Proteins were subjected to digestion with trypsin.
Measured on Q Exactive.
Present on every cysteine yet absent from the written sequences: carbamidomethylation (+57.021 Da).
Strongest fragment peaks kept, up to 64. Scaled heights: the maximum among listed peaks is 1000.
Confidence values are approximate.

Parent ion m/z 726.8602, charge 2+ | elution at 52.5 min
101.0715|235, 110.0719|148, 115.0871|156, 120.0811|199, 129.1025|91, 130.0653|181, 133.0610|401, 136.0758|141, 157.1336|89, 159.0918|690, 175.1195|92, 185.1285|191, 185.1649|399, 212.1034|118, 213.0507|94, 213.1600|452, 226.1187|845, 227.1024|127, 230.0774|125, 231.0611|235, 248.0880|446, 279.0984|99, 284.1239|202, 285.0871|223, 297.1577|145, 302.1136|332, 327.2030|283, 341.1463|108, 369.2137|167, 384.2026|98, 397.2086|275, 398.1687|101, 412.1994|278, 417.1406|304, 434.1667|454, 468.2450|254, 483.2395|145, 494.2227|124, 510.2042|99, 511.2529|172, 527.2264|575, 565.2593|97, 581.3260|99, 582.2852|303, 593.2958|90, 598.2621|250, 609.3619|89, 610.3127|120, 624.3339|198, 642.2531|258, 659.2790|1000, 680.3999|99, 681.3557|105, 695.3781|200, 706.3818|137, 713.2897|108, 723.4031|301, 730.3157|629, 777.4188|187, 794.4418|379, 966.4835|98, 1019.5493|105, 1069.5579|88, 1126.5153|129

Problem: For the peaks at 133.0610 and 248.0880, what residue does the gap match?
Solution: The distance between the peaks is 115.0270, which fits the residue mass of aspartate (D), 115.0269.

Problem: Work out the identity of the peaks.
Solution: 133.0610 = y1 +N, 248.0880 = y2 +D, 434.1667 = y3 +W, 659.2790 = y5 +PQ, 730.3157 = y6 +A, 1126.5153 = y10, 213.1600 = b2 +LV, 327.2030 = b3 +N, 723.4031 = b7, 794.4418 = b8 +A, 1019.5493 = b10 +PQ, 230.0774 = y2-H2O, 231.0611 = y2-NH3, 417.1406 = y3-NH3, 642.2531 = y5-NH3, 713.2897 = y6-NH3, 593.2958 = b6-NH3, 706.3818 = b7-NH3, 777.4188 = b8-NH3, 185.1649 = a2, 157.1336 = internal-LA-CO, 185.1285 = internal-LA, 212.1034 = internal-NP, 226.1187 = internal-PQ, 227.1024 = internal-PE, 284.1239 = internal-PEG, 297.1577 = internal-APQ, 302.1136 = internal-WD, 341.1463 = internal-NPE, 397.2086 = internal-PEGL, 398.1687 = internal-NPEG, 412.1994 = internal-PQW, 468.2450 = internal-PEGLA, 483.2395 = internal-APQW, 527.2264 = internal-PQWD, 101.0715 = imm. Q, 159.0918 = imm. W

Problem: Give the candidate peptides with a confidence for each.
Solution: {"LVNPEGLAPQWDN": "99%"}

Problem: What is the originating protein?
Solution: 2,5-didehydrogluconate reductase DkgB (dkgB, A0A6L9JIJ5), residues 256 to 268.